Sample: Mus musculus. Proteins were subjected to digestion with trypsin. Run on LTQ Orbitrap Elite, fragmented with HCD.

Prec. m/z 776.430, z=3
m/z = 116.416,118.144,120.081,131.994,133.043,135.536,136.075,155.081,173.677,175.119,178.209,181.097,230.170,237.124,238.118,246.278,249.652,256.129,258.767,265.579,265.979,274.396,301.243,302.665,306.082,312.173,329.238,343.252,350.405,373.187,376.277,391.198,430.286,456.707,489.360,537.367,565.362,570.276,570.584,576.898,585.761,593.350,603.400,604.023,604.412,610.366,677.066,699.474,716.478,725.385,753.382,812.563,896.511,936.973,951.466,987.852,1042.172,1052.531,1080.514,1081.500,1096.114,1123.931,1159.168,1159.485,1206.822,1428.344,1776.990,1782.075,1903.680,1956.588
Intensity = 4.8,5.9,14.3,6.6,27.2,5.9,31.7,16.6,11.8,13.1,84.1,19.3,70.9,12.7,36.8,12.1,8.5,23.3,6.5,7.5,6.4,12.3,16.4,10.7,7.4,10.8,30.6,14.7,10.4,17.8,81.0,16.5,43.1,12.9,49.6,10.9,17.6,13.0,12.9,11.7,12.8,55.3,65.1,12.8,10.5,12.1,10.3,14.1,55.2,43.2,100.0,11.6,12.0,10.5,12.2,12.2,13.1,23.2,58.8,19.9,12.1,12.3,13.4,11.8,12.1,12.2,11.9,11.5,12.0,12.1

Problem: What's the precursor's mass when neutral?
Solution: 2326.268 Da, from (m/z − 1.00728) × 3.

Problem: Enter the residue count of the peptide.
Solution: Length: 16 residues.

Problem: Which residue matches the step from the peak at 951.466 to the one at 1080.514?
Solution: Gap 129.048: glutamate (E), residue mass 129.043.

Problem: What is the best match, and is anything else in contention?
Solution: (tmt)-VTYC(cam)PTEPGTYIINIK(tmt)
Match confidence: 99%
Also possible: none found

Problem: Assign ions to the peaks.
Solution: 133.043 (C(cam) immonium), 136.075 (Y immonium), 155.081 (internal-PG), 230.170 (whole tag), 238.118 (internal-PGT-H2O), 256.129 (internal-PGT), 301.243 (a1), 329.238 (b1), 376.277 (y1), 430.286 (b2), 489.360 (y2), 565.362 (a3), 593.350 (b3), 603.400 (y3), 716.478 (y4), 725.385 (a4), 753.382 (b4), 951.466 (b6), 1052.531 (a7), 1080.514 (b7)

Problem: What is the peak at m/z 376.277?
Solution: The peak at m/z 376.277 belongs to y1, i.e. the last residue (K), charge 1+.

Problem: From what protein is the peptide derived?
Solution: Filamin-C (Flnc, Q8VHX6), residues 2099 to 2114.

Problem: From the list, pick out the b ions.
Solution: b1, b2, b3, b4, b6 and b7.

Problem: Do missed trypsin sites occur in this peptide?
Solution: No.